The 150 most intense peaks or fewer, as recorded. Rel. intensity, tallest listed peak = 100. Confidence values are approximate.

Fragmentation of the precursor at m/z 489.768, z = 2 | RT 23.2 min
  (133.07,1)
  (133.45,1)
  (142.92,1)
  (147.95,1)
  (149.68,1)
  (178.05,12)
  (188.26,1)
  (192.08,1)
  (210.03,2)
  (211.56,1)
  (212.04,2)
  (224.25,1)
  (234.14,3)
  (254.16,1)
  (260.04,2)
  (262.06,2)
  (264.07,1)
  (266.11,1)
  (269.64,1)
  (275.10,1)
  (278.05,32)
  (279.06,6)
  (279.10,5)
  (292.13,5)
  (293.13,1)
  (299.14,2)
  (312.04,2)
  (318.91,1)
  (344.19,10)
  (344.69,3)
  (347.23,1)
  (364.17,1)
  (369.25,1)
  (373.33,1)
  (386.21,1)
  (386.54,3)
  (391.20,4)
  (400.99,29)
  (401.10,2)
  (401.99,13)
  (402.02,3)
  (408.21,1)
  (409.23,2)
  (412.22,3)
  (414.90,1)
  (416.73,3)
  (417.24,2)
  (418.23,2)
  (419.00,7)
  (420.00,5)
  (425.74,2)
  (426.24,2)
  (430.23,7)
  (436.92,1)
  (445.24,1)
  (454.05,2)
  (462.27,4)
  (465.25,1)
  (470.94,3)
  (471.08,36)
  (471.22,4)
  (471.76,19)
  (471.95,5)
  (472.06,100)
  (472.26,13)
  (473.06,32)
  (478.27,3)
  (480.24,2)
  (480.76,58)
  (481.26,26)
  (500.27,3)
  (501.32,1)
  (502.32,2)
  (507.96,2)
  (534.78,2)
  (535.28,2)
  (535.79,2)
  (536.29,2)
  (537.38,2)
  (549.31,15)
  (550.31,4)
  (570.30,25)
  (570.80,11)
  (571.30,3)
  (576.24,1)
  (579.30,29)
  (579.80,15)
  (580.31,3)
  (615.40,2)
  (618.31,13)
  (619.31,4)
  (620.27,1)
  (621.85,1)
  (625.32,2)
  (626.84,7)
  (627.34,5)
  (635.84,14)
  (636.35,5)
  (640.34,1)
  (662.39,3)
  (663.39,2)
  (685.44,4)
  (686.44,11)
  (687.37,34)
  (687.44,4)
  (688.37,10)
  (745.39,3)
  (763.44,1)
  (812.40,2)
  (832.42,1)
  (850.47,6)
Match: GASTIAMLSK
Probability correct: 99%
Alternatives: -
Modifications: none; Formula: C41H75N11O14S; Share of listed intensity explained: 19%; Bonds covered: 8 of 9; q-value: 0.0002; Observed mass: 977.521 Da
Fragment ions: 234.14 y2; 347.23 y3; 478.27 y4; 549.31 y5; 662.39 y6; 763.44 y7; 850.47 y8; 425.74 y8^2; 430.23 b5; 745.39 b8; 832.42 b9; 416.73 y8-H2O^2; 299.14 b4-H2O; 412.22 b5-H2O; 480.76 precursor-H2O^2; 417.24 y8-H2O^2 13C; 426.24 y8^2 13C; 481.26 precursor-H2O^2 13C; 550.31 y5 13C; 663.39 y6 13C

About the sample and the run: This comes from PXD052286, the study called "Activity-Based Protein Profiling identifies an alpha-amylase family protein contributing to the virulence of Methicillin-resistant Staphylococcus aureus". Sample organism: Staphylococcus aureus. Live cells labelled with biotinylated probes (2 µM) or DMSO, lysed in RIPA, streptavidin enrichment, on-bead trypsin digestion, C18 cleanup; nanoLC C18 60 min gradient, Orbitrap Exploris 480 DDA Top20; Proteome Discoverer 2.5. Sample details: strain: USA300 JE2; material: cells; medium: tryptic soy agar with 100 mM MgCl2; time: 24 h growth; extract: streptavidin enrichment of probe-labelled proteins. The proteins had been digested by trypsin. Fragmentation = CID.